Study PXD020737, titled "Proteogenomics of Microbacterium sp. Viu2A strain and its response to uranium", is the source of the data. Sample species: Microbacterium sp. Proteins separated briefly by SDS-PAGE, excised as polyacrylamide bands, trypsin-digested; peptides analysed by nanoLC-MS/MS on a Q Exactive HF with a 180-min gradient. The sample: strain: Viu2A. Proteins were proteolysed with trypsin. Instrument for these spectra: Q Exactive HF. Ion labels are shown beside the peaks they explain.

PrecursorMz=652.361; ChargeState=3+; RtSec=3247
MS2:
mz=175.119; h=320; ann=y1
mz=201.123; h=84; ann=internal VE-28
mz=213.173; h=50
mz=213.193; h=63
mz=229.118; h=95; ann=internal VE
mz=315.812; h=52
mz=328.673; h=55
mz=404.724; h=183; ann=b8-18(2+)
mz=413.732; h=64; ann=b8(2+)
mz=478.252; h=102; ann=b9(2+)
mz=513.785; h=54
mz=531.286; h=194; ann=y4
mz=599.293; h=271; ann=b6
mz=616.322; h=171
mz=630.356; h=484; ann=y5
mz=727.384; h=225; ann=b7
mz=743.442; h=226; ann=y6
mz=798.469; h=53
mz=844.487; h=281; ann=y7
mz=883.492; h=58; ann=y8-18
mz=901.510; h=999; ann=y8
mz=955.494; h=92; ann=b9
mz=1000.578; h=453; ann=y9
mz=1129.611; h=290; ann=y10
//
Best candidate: AGGRQEKVEVGTIVQLDR
Estimated confidence: 99%
Modifications: none
Monoisotopic mass: 1954.0596 Da
Bond coverage: 10 of 17
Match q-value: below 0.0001
Protein match: 50S ribosomal protein L21 (rplU, A0ACD4BAA8)
Order not shown by the fragments: A1-E6, Q15-D17